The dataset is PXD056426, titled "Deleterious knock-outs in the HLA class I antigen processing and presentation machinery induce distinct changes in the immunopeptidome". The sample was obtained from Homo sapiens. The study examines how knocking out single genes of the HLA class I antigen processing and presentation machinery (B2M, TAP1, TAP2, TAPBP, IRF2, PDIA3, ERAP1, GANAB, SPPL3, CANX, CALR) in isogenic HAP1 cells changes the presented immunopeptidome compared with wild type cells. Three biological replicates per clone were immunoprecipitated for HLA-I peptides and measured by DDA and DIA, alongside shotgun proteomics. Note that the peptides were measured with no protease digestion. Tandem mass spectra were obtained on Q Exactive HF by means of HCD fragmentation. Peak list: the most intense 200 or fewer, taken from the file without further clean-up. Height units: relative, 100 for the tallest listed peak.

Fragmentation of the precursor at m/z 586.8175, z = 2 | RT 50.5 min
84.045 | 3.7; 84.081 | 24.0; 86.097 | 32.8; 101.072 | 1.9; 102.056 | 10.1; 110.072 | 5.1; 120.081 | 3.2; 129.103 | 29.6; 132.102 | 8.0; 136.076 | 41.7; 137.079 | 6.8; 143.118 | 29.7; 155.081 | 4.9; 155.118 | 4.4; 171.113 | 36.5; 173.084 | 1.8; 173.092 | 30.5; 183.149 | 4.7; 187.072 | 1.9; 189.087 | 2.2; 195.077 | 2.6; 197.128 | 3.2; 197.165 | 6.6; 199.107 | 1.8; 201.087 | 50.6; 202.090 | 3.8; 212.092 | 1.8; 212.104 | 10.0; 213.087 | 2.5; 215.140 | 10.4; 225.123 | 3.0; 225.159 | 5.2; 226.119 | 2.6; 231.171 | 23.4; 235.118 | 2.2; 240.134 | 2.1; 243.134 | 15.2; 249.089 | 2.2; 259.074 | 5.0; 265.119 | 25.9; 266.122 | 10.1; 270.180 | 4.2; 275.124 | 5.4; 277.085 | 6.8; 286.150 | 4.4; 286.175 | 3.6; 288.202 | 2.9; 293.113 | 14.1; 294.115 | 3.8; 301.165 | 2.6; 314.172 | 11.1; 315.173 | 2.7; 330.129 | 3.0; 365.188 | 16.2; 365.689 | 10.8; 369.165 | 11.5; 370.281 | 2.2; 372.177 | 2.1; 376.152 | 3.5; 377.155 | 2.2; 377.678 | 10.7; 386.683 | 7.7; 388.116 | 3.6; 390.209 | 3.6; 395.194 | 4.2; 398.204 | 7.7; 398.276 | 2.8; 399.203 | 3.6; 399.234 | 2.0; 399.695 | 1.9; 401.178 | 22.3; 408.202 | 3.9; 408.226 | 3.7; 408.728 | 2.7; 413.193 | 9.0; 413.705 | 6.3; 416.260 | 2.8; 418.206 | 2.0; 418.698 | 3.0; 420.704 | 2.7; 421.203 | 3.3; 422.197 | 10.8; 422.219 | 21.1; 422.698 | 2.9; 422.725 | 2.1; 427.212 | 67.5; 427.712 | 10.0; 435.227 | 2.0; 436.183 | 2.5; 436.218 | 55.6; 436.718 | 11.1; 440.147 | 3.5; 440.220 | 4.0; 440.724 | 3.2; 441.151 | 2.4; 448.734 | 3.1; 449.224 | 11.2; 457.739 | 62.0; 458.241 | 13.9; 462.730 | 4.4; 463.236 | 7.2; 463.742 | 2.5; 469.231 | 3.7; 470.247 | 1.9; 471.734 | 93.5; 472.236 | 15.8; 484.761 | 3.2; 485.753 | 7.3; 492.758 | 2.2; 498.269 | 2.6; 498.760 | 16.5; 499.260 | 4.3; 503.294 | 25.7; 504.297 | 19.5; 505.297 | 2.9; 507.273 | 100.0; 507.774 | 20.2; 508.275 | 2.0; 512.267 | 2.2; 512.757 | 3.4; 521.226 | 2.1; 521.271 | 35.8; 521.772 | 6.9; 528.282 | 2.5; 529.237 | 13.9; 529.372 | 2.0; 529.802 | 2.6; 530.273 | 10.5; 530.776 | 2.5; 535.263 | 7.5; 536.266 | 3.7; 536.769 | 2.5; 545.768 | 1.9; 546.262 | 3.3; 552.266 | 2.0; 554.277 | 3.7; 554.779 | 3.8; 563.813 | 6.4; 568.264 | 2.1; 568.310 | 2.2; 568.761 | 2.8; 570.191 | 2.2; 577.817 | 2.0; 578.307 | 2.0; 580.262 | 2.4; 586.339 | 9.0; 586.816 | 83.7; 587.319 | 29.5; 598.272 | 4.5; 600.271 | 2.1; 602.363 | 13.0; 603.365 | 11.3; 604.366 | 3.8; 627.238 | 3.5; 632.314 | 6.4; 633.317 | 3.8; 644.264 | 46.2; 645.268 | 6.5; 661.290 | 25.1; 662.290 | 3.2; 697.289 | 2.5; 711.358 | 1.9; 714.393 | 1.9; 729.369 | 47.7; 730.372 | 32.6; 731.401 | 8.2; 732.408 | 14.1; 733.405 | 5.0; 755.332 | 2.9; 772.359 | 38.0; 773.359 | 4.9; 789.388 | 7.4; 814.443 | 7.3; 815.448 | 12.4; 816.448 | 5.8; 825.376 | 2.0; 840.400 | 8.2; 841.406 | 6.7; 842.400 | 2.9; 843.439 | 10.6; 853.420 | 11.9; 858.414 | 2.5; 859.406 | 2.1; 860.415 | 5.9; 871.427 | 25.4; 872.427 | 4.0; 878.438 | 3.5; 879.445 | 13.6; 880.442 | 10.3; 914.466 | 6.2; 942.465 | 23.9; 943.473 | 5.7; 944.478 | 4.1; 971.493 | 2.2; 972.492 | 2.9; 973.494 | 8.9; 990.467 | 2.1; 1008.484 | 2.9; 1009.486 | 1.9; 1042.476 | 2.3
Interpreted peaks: 132.102 y1; 231.171 y2; 529.372 y5; 286.150 b2; 401.178 b3; 529.237 b4; 644.264 b5; 772.359 b6; 386.683 b6 2+; 871.427 b7; 436.218 b7 2+; 942.465 b8; 471.734 b8 2+; 521.271 b9 2+; 627.238 b5-NH3; 755.332 b6-NH3; 377.678 b6-H2O 2+; 853.420 b7-H2O; 427.212 b7-H2O 2+; 462.730 b8-H2O 2+; 512.267 b9-H2O 2+; 512.757 b9-NH3 2+; 914.466 a8; 577.817 precursor-H2O 2+; 578.307 precursor-NH3 2+; 586.816 precursor 2+; 270.180 internal VAV; 398.276 internal KVAV; 84.045 imm. E-H2O; 84.081 imm. K-NH3; 86.097 imm. L/I; 101.072 imm. Q; 102.056 imm. E; 427.712 b7-H2O 2+ 13C; 436.718 b7 2+ 13C; 472.236 b8 2+ 13C; 521.772 b9 2+ 13C; 587.319 precursor 2+ 13C; 645.268 b5 13C; 773.359 b6 13C; 872.427 b7 13C; 943.473 b8 13C; 944.478 b8 13C2
Putative peptide: REDQDKVAVL [99%]
PTMs: none; Elemental formula: C49H85N15O18; Bond coverage: 8 of 9; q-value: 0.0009; Protein's organism: Homo sapiens; Measured neutral mass: 1171.620 Da; Order taken from the database: R1-E2
Probable second peptide in the scan: YEM(ox)EVSQRL (2+, m/z 585.78): 288.202 y2; 293.113 b2; 416.260 y3; 440.147 b3; 503.294 y4; 602.363 y5; 731.401 y6; 878.438 y7